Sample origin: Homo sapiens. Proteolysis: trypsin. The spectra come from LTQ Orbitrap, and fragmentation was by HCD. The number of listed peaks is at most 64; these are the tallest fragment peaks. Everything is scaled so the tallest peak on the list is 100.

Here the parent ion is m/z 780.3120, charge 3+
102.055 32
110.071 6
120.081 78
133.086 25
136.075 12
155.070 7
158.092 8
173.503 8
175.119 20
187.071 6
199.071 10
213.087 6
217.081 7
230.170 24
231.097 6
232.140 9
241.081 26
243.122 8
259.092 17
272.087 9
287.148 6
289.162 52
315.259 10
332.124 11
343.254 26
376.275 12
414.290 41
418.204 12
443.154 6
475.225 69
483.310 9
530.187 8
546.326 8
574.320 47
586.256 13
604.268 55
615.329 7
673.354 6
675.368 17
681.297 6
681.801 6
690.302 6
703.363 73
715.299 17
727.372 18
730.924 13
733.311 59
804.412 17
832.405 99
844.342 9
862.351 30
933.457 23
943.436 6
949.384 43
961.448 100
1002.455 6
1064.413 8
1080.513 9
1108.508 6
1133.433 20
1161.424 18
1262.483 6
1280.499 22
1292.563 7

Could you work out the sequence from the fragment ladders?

The precursor, m/z 780.3120 with charge state 3+, has neutral mass 2337.914 Da.

The y ions, taken from the C-terminus, build up from water plus a proton (19.018):
y1 175.119: +156.101 = R
y2 232.140: +57.021 = G
y3 289.162: +57.022 = G
y4 418.204: +129.042 = E
y5 475.225: +57.021 = G
y6 604.268: +129.043 = E
y7 733.311: +129.043 = E
y8 862.351: +129.040 = E
y9 949.384: +87.033 = S
y10 1064.413: +115.029 = D
Step from the last y ion to MH+: 1274.51 = an unassigned stretch

From a start of one proton (1.007), the b ions read from the N-terminal end:
b1 343.254: +342.247 = L/I with the terminal +229.16
b2 414.290: +71.036 = A
b3 574.320: +160.030 = C(+57.02)
b4 703.363: +129.043 = E
b5 832.405: +129.042 = E
b6 961.448: +129.043 = E
b7 1108.508: +147.060 = F

Given the precursor mass, the b ion at 1108.508 and the y ion at 1064.413 break bonds that are 167.01 apart: S(+79.97)

The matched peptide reads (+229.16)-IAC(+57.02)EEEFS(+79.97)DSEEEGEGGR and has a calculated mass of 2337.915 Da. The masses do not tell L from I, so that choice is not read from the ladders.

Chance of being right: 99%
Fragment assignments:
- imm(E), 102.06
- imm(F), 120.08
- y1-NH3, 158.09
- y1, 175.12
- int EG, 187.07
- int SE-H2O, 199.07
- int SE, 217.08
- intact tag, 230.17
- int EE-CO, 231.10
- y2, 232.14
- int EE-H2O, 241.08
- int EE, 259.09
- y3, 289.16
- a1, 315.26
- b1, 343.25
- b2, 414.29
- y4, 418.20
- y5, 475.23
- a3, 546.33
- b3, 574.32
- y6-H2O, 586.26
- y6, 604.27
- a4, 675.37
- b4, 703.36
- y7-H2O, 715.30
- y7, 733.31
- a5, 804.41
- b5, 832.41
- y8-H2O, 844.34
- y8, 862.35
- a6, 933.46
- b6-H2O, 943.44
- y9, 949.38
- b6, 961.45
- y10, 1064.41
- b7, 1108.51
- y11-H3PO4, 1133.43
- y12-H3PO4, 1280.50
- b9-H3PO4, 1292.56